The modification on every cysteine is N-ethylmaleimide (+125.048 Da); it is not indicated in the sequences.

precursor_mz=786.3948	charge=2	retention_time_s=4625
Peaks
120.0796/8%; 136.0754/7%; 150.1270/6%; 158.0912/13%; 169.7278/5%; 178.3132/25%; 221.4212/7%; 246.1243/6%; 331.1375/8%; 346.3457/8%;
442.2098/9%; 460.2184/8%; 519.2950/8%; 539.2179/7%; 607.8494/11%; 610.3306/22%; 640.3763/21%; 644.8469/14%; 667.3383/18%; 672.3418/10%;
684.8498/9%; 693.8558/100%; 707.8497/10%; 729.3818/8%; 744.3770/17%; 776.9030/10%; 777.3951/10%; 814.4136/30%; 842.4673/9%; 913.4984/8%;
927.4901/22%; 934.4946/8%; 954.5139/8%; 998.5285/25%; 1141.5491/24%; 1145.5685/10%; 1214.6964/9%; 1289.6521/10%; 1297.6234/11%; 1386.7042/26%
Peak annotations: 610.3306 [y6]; 667.3383 [y7 +G]; 814.4136 [y8 +F]; 927.4901 [y9 +L]; 998.5285 [y10 +A]; 1289.6521 [y13 +GSF]; 1386.7042 [y14 +P]; 693.8558 [y14(2+)]; 729.3818 [y15(2+) +A]; 684.8498 [y14-18(2+)]; 158.0912 [a2]; 777.3951 [prec-18(2+)]; 460.2184 [int PGSFA]; 120.0796 [immonium F]
Ranked matches:
1) NAPGSFALFGGSAFTK (almost certain)
Modifications: none
Bond coverage: 8 of 15
Stretches of unproven order: G4-F6, G11-K16

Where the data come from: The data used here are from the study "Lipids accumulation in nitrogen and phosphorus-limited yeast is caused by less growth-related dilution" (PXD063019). Species in the dataset: Yarrowia lipolytica and Rhodotorula toruloides. The sample: strain: IFO0880; material: cells; method: label-free data-dependent acquisition, Orbitrap Fusion Lumos. Cleaved with trypsin. Fragmentation mode: HCD.